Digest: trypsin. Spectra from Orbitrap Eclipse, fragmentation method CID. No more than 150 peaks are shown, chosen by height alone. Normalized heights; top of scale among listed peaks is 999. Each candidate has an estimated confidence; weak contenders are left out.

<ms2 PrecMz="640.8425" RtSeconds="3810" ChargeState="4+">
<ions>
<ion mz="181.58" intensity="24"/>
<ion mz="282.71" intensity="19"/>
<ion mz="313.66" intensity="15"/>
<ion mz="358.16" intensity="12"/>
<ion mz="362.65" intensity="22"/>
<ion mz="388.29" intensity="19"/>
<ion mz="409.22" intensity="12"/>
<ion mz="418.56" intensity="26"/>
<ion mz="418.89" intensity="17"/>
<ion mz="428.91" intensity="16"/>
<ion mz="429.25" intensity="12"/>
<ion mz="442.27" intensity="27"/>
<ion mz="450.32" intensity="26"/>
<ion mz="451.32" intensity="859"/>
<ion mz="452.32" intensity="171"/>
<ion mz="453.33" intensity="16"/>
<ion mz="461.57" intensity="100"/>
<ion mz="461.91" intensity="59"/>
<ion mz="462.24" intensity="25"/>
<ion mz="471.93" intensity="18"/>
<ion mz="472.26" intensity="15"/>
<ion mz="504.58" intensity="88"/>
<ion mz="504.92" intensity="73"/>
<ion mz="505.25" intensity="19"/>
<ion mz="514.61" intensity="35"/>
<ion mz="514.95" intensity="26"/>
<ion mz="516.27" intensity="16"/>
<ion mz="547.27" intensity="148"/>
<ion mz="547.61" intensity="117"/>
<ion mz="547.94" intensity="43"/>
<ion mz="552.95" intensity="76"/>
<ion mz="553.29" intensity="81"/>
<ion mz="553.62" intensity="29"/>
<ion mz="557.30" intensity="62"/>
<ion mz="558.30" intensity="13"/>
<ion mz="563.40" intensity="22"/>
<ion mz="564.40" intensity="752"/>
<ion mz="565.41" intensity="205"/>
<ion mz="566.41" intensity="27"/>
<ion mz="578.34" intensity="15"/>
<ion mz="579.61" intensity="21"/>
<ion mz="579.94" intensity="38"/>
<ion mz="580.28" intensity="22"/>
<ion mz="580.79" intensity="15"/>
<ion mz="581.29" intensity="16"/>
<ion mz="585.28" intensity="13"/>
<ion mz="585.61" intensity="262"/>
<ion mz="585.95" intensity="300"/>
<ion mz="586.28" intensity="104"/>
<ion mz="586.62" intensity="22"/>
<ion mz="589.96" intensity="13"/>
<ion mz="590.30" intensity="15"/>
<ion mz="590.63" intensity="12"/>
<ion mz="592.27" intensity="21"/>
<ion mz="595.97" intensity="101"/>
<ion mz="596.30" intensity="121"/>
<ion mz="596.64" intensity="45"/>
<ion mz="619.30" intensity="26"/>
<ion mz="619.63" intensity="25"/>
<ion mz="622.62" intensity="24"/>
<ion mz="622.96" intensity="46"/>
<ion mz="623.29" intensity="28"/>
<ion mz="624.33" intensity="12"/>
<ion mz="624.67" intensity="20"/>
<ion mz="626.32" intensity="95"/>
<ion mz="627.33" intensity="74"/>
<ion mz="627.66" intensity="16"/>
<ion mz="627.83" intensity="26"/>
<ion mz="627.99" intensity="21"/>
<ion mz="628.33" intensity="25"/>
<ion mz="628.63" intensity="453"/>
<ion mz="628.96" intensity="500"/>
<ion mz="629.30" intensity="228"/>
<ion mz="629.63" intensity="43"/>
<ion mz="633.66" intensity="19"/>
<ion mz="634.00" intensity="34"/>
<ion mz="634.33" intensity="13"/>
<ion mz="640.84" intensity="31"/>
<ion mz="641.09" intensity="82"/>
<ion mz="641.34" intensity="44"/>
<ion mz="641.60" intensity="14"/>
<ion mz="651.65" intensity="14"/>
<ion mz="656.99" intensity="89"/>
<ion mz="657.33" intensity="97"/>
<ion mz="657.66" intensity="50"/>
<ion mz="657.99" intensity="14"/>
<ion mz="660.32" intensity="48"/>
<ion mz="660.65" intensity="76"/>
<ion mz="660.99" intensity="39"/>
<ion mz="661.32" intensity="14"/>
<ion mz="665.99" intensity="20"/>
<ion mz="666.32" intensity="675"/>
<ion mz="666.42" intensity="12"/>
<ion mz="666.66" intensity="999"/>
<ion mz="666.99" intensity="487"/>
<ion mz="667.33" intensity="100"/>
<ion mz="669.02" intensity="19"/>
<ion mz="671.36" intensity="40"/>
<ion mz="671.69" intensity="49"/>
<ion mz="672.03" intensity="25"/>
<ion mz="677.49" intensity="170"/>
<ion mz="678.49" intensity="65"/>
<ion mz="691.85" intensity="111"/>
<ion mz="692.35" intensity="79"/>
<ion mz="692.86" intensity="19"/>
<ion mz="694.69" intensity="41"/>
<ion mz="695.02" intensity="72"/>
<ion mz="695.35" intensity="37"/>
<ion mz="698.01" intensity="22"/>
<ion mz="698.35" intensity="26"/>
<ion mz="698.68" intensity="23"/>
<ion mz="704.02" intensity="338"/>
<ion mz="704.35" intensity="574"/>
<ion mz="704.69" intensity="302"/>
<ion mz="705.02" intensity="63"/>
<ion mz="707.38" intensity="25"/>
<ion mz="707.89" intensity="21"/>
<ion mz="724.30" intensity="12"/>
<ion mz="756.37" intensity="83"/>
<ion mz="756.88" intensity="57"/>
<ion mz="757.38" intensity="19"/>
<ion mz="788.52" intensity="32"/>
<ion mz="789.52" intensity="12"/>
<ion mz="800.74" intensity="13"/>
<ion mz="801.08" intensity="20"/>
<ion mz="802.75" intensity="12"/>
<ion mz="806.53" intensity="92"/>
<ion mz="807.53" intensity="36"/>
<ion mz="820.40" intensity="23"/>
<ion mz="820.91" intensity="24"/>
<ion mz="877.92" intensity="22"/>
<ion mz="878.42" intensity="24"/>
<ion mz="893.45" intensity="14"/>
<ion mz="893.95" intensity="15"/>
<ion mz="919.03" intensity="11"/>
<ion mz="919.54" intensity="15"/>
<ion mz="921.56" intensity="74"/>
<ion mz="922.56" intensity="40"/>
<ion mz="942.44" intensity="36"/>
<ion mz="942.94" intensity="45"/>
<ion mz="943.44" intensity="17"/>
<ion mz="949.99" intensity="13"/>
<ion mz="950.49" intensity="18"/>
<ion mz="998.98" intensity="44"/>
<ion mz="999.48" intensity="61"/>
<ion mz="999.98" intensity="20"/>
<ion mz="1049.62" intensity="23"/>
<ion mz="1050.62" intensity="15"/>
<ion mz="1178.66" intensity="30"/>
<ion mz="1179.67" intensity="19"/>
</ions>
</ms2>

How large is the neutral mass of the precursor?
2559.341 Da, calculated as (m/z − 1.00728) × 4.

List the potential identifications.
1) (tmtpro)-HDS(ph)PK(tmtpro)EEQDELIK(tmtpro): near certain

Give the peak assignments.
[(282.71, "y2++"), (313.66, "b3-H3PO4++"), (358.16, "int DEL"), (362.65, "b3++"), (418.56, "b5+++"), (418.89, "b5+++ isotope"), (442.27, "b1"), (451.32, "y1"), (452.32, "y1 isotope"), (453.33, "y1 2nd isotope"), (461.57, "b6+++"), (461.91, "b6+++ isotope"), (462.24, "b6+++ 2nd isotope"), (504.58, "b7+++"), (504.92, "b7+++ isotope"), (505.25, "b7+++ 2nd isotope"), (547.27, "b8+++"), (547.61, "b8+++ isotope"), (547.94, "b8+++ 2nd isotope"), (557.30, "b2"), (558.30, "b2 isotope"), (564.40, "y2"), (565.41, "y2 isotope"), (566.41, "y2 2nd isotope"), (578.34, "b5-H3PO4++"), (585.61, "b9+++"), (585.95, "b9+++ isotope"), (586.28, "b9+++ 2nd isotope"), (586.62, "b9+++ 3rd isotope"), (626.32, "b3-H3PO4"), (627.33, "b3-H3PO4 isotope"), (628.63, "b10+++"), (628.96, "b10+++ isotope"), (629.30, "b10+++ 2nd isotope"), (629.63, "b10+++ 3rd isotope"), (640.84, "precursor++++"), (641.09, "precursor++++ isotope"), (641.34, "precursor++++ 2nd isotope"), (641.60, "precursor++++ 3rd isotope"), (666.32, "b11+++"), (666.66, "b11+++ isotope"), (666.99, "b11+++ 2nd isotope"), (667.33, "b11+++ 3rd isotope"), (677.49, "y3"), (678.49, "y3 isotope"), (691.85, "b6++"), (692.35, "b6++ isotope"), (692.86, "b6++ 2nd isotope"), (704.02, "b12+++"), (704.35, "b12+++ isotope"), (704.69, "b12+++ 2nd isotope"), (705.02, "b12+++ 3rd isotope"), (707.38, "b7-H3PO4++"), (707.89, "b7-H3PO4++ isotope"), (724.30, "b3"), (756.37, "b7++"), (756.88, "b7++ isotope"), (757.38, "b7++ 2nd isotope"), (788.52, "y4-H2O"), (789.52, "y4-H2O isotope"), (806.53, "y4"), (807.53, "y4 isotope"), (820.40, "b8++"), (820.91, "b8++ isotope"), (877.92, "b9++"), (878.42, "b9++ isotope"), (893.45, "b10-H3PO4++"), (893.95, "b10-H3PO4++ isotope"), (919.03, "y10++"), (919.54, "y10++ isotope"), (921.56, "y5"), (922.56, "y5 isotope"), (942.44, "b10++"), (942.94, "b10++ isotope"), (943.44, "b10++ 2nd isotope"), (949.99, "b11-H3PO4++"), (950.49, "b11-H3PO4++ isotope"), (998.98, "b11++"), (999.48, "b11++ isotope"), (999.98, "b11++ 2nd isotope"), (1049.62, "y6"), (1050.62, "y6 isotope"), (1178.66, "y7"), (1179.67, "y7 isotope")]

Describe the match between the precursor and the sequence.
The calculated m/z comes out at 640.8424, for an error of +0.2 ppm.

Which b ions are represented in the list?
b1, b2, b3, b5, b6, b7, b8, b9, b10, b11 and b12.